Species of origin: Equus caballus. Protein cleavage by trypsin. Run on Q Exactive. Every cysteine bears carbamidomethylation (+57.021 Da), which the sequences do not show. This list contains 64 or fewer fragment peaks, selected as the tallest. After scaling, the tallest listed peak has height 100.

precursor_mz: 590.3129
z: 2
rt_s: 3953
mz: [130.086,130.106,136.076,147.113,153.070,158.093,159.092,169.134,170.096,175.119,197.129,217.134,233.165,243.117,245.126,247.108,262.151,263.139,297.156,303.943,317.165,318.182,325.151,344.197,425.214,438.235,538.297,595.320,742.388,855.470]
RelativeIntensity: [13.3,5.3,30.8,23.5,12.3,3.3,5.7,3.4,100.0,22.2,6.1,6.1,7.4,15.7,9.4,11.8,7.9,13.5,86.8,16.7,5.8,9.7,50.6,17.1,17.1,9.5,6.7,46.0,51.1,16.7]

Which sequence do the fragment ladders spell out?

The neutral mass is 1178.611 Da for the 2+ precursor at m/z 590.3129.

In the y series, reading runs from the C-terminus and begins at water plus a proton (19.018):
y1 175.119: +156.101 = R
y2 262.151: +87.032 = S
y3 425.214: +163.063 = Y
y4 538.297: +113.083 = L/I
y5 595.320: +57.023 = G
y6 742.388: +147.068 = F
y7 855.470: +113.082 = L/I
Step from the final y ion to the whole peptide (MH+): 324.15 = a gap, left open

From a start of one proton (1.007), the b ions read from the N-terminal end:
b? 325.151: +324.144 = a gap, left open
b? 438.235: +113.084 = L/I

Together the steps give [324.144 Da]LFGLYSR, with each open stretch written as its mass. Mass does not tell L from I, so L stands for either.

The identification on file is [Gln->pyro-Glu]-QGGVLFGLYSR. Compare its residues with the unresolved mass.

324.144: [Gln->pyro-Glu]-QGGV, 324.143 by calculation
Calculated mass 1178.608 Da; observed 1178.611 Da.

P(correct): 99%
What each peak is: immonium Y 136.08; y1-NH3+ 158.09; y1+ 175.12; y2-NH3+ 245.13; y2+ 262.15; a4+ 297.16; internal-LFG 318.18; b4+ 325.15; y3+ 425.21; b5+ 438.24; y4+ 538.30; y5+ 595.32; y6+ 742.39; y7+ 855.47